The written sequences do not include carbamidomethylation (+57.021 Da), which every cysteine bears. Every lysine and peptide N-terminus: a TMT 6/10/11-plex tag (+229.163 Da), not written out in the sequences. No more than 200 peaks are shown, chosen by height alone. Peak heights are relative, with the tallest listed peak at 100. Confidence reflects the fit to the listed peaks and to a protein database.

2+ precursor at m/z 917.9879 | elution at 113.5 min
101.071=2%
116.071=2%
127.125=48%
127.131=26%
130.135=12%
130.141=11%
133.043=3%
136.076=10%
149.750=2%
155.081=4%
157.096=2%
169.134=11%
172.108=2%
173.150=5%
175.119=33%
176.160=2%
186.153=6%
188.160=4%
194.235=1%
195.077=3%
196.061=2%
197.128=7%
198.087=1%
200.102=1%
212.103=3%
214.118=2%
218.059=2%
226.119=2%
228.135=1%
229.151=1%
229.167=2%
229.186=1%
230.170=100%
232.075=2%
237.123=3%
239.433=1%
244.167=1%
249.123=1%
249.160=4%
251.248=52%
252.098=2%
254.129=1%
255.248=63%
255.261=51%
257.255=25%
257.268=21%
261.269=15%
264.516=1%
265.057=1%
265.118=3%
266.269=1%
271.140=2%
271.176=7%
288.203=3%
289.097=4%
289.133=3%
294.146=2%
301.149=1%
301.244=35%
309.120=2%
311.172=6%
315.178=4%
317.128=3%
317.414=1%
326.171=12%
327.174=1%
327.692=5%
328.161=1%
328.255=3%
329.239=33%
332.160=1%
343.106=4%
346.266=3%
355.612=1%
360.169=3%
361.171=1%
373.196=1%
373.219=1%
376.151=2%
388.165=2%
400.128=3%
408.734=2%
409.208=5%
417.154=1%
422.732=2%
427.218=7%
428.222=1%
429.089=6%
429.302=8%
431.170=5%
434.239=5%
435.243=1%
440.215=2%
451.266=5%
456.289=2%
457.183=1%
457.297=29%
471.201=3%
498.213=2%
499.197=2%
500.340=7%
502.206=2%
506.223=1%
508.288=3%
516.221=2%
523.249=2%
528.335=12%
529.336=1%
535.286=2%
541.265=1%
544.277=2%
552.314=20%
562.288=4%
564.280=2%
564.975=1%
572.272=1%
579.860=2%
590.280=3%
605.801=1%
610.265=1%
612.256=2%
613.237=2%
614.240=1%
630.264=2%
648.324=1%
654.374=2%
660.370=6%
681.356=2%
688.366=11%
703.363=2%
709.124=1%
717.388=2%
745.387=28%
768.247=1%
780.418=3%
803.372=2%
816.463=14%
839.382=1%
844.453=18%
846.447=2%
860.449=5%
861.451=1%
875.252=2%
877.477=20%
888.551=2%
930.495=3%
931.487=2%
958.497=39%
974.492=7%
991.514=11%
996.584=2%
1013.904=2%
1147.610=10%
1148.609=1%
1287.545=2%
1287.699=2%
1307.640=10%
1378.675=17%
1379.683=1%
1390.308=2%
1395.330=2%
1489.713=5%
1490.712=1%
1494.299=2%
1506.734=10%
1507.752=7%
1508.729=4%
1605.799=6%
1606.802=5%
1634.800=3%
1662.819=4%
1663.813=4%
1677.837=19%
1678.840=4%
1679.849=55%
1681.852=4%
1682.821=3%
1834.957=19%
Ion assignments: [(175.119, "y1"), (288.203, "y2"), (451.266, "y3"), (552.314, "y4"), (681.356, "y5"), (780.418, "y6"), (877.477, "y7"), (991.514, "y8"), (1147.610, "y10"), (1307.640, "y11"), (1378.675, "y12"), (1506.734, "y13"), (329.239, "b1"), (457.297, "b2"), (528.335, "b3"), (688.366, "b4"), (745.387, "b5"), (844.453, "b6"), (958.497, "b7"), (271.176, "y2-NH3"), (434.239, "y3-NH3"), (535.286, "y4-NH3"), (860.449, "y7-NH3"), (974.492, "y8-NH3"), (1489.713, "y13-NH3"), (301.244, "a1"), (429.302, "a2"), (500.340, "a3"), (660.370, "a4"), (717.388, "a5"), (816.463, "a6"), (1834.957, "precursor"), (271.140, "internal GVN"), (289.097, "internal ACG"), (311.172, "internal VNP"), (317.128, "internal CGV"), (326.171, "internal PVE"), (388.165, "internal ACGV"), (417.154, "internal QACG"), (427.218, "internal PVET"), (431.170, "internal CGVN"), (440.215, "internal NPVE"), (590.280, "internal PVETY"), (703.363, "internal PVETYI"), (101.071, "immonium Q"), (133.043, "immonium C(cam)"), (136.076, "immonium Y"), (230.170, "tag ion"), (127.125, "reporter ion"), (127.131, "reporter ion"), (130.135, "reporter ion"), (130.141, "reporter ion"), (327.174, "internal PVE M+1"), (428.222, "internal PVET M+1"), (435.243, "y3-NH3 M+1"), (529.336, "b3 M+1"), (861.451, "y7-NH3 M+1"), (1148.609, "y10 M+1"), (1379.683, "y12 M+1"), (1490.712, "y13-NH3 M+1")]
Peptide call: VQACGVNPVETYIR 99%
Modifications: only the fixed ones
Error: +0.1 ppm
Protein's organism: Cyprinodon variegatus
Stretches of unproven order: none

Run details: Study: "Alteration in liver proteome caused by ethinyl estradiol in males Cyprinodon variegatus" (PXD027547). Sample source (organism): Cyprinodon variegatus. The sample: run type: fraction series; material: liver; sex: male; TMT mix: 5 ethinyl estradiol 100 ng/L pools and 5 solvent control (DMSO) pools; time: 7 days exposure. Digestion: trypsin. The peptides were measured on LTQ Orbitrap Elite.